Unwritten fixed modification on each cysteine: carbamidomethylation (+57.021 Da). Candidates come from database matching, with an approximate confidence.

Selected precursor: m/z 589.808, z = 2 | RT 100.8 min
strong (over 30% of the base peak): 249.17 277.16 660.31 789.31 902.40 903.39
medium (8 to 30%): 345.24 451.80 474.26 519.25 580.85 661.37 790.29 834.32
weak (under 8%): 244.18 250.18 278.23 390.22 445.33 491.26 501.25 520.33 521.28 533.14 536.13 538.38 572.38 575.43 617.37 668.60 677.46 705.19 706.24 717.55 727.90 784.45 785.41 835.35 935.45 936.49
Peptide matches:
1. YLLEWETPK, probability 0.99
Bond coverage: 6 of 8; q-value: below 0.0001; Neutral mass: 1177.601 Da; Order not shown by the fragments: Y1-L2, P8-K9
Matched peaks:
* 244.18 = y2
* 249.17 = a2
* 277.16 = b2
* 345.24 = y3
* 390.22 = b3
* 451.80 = y7^2
* 474.26 = y4
* 491.26 = a4
* 501.25 = b4-H2O
* 519.25 = b4
* 580.85 = precursor-H2O^2
* 660.31 = y5
* 661.37 = y5 isotope
* 789.31 = y6
* 790.29 = y6 isotope
* 834.32 = b6
* 835.35 = b6 isotope
* 902.40 = y7
* 903.39 = y7 isotope
* 935.45 = b7

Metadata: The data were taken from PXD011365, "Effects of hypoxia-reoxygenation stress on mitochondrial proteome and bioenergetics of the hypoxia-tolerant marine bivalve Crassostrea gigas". Derived from Magallana gigas. Sample details: material: gill mitochondria; extract: phosphoprotein-enriched mitochondrial proteins. enzyme=trypsin. The fragments were produced by CID. Fragments were measured at unit resolution, so match them within 0.5 m/z.